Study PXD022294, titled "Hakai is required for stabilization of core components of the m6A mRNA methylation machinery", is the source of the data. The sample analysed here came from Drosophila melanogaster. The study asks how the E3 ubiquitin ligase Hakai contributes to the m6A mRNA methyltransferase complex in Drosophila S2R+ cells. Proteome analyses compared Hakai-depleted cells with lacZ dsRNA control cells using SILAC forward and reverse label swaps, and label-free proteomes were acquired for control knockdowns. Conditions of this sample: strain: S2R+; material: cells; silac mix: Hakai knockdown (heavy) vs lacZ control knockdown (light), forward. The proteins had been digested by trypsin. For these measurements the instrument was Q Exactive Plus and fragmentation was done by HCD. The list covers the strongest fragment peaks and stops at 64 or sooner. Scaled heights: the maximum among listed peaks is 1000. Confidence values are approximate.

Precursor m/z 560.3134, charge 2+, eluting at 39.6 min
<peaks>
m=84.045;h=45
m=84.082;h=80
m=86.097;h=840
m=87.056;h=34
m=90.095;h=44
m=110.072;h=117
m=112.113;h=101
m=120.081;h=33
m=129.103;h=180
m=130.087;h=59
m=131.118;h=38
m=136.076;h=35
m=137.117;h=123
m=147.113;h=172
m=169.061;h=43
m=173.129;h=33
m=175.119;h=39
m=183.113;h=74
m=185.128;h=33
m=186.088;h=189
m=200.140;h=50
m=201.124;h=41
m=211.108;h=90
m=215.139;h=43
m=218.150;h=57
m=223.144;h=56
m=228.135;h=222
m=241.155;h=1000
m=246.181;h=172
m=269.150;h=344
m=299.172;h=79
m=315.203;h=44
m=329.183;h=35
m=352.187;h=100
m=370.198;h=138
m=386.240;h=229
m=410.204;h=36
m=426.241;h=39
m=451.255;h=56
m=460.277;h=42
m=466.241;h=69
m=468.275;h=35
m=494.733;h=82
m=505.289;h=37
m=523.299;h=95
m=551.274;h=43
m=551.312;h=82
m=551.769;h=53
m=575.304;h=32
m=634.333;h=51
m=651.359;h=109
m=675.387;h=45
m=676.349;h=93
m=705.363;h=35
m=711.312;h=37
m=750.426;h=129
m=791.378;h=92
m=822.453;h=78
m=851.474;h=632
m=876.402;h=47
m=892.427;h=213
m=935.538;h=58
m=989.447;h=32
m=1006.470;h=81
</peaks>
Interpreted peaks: 241.16 is a2, 86.10 is immonium L/I, 851.47 is y8, 269.15 is b2, 386.24 is y4, 228.14 is VQ internal, 129.10 is y1-H2O, 147.11 is y1, 370.20 is b3, 750.43 is y7, 110.07 is immonium H, 651.36 is y6, 352.19 is b3-H2O, 523.30 is y5, 551.31 is precursor-H2O^2, 84.08 is immonium K-NH3, 466.24 is TVQH internal, 130.09 is y1-NH3, 218.15 is y2, 451.26 is b4-H2O, 634.33 is y6-NH3, 200.14 is y2-H2O, 84.05 is immonium E-H2O, 215.14 is IT internal, 201.12 is y2-NH3, 426.24 is y8^2, 329.18 is TVQ internal
Interpretation: [Delta:H(2)C(2)]-EITVQHPAAK (highly likely, 85%)
Modified residues: an acetaldehyde adduct on the N-terminus; Calculated mass: 1118.6084 Da; Error: +3.4 ppm; Bonds covered: 7 of 9; Order not fixed by the main ion series: E1-I2, P7-A8